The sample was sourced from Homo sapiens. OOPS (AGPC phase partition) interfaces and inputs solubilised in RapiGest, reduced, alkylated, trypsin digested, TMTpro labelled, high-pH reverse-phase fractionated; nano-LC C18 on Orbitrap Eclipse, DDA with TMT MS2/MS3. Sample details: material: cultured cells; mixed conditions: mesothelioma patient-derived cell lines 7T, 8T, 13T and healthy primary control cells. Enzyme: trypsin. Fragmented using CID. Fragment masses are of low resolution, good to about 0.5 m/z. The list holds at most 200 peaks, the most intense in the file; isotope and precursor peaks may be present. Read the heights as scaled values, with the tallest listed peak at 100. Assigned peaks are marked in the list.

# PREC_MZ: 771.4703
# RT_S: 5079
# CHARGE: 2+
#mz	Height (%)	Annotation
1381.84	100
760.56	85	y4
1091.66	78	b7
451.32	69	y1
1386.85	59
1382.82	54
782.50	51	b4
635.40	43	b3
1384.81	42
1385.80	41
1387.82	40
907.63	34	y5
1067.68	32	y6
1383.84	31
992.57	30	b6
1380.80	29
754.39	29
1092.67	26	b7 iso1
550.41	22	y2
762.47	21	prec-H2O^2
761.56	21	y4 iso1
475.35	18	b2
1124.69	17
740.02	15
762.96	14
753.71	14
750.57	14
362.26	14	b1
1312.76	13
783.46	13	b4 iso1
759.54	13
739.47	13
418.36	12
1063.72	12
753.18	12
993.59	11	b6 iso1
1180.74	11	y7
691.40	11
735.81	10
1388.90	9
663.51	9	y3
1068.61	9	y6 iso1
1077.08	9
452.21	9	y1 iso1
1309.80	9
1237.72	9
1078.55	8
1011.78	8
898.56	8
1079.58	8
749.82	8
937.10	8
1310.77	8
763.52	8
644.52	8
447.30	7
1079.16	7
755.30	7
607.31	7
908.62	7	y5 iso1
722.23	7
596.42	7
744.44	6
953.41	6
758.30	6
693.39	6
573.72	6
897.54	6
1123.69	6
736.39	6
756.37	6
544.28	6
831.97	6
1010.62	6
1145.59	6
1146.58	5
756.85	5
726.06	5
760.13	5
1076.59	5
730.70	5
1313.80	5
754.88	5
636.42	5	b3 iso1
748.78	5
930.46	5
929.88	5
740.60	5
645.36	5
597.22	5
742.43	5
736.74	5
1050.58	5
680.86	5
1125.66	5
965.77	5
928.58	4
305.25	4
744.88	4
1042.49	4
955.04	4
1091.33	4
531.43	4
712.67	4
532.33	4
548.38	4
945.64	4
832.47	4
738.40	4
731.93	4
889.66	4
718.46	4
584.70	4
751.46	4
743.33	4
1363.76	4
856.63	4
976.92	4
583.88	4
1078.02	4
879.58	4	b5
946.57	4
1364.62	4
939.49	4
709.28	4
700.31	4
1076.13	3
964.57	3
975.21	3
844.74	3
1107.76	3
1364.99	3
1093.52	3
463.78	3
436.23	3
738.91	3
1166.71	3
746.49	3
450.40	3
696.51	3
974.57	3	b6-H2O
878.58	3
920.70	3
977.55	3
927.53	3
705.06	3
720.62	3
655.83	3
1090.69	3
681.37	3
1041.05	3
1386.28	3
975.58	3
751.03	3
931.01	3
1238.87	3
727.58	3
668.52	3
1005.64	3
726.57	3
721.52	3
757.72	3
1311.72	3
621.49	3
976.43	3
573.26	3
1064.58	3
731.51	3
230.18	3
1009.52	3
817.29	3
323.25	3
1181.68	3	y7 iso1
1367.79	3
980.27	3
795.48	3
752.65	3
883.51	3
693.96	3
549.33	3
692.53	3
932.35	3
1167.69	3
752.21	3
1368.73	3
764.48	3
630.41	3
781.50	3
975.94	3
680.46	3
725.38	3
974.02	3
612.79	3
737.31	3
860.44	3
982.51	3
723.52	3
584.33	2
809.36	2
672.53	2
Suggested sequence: (tmtpro)-GLC(cam)FPLVK(tmtpro)
Estimated confidence: almost certain
Chemical formula: C60[13C]14H122N12[15N]4O16S | Monoisotopic mass: 1540.9297 Da | Matched intensity: 33% | Source protein: Adenosine 3'-phospho 5'-phosphosulfate transporter 1 (SLC35B2, Q8TB61) | Position in protein: 71-78 | Precursor neutral mass: 1540.926 Da